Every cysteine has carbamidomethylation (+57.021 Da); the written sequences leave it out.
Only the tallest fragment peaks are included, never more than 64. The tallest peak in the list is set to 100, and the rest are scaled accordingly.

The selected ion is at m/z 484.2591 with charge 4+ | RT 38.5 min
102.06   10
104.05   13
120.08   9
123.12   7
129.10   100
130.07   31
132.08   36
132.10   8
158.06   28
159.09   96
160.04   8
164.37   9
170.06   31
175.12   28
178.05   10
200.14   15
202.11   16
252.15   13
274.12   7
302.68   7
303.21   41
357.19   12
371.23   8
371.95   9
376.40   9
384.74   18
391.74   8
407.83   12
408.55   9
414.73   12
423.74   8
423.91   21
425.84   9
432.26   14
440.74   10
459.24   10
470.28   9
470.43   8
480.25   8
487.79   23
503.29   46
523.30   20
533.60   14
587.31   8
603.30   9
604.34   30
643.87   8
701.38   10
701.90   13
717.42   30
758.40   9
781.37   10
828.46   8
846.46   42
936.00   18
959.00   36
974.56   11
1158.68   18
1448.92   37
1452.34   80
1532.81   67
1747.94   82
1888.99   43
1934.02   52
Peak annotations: 175.12 [y1], 303.21 [y2], 432.26 [y3], 503.29 [y4], 252.15 [y4(2+)], 604.34 [y5], 302.68 [y5(2+)], 717.42 [y6], 846.46 [y7], 423.74 [y7(2+)], 974.56 [y8], 487.79 [y8(2+)], 523.30 [y9(2+)], 1158.68 [y10], 643.87 [y11(2+)], 701.38 [y12(2+)], 1532.81 [y13], 1747.94 [y15], 274.12 [b2], 587.31 [b15(3+)], 828.46 [y7-H2O], 414.73 [y7-H2O(2+)], 758.40 [y13-NH3(2+)], 1934.02 [prec], 200.14 [internal AK], 102.06 [immonium E], 104.05 [immonium M], 159.09 [immonium W]
Candidate: WSKMDQLAKELTAEKR
Chance of being right: 99%
Runners-up: nothing close
Calculated mass: 1933.0091 Da | Mass error: -0.9 ppm | Matched intensity: 51% | Cleavages seen: 15 of 15 | Protein's organism: Homo sapiens | Neutral mass: 1933.007 Da

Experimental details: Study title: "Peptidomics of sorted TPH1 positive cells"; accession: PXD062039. The sample was taken from Homo sapiens. Sample preparation did not include digestion with a protease. Measurements were performed with Q Exactive as the instrument.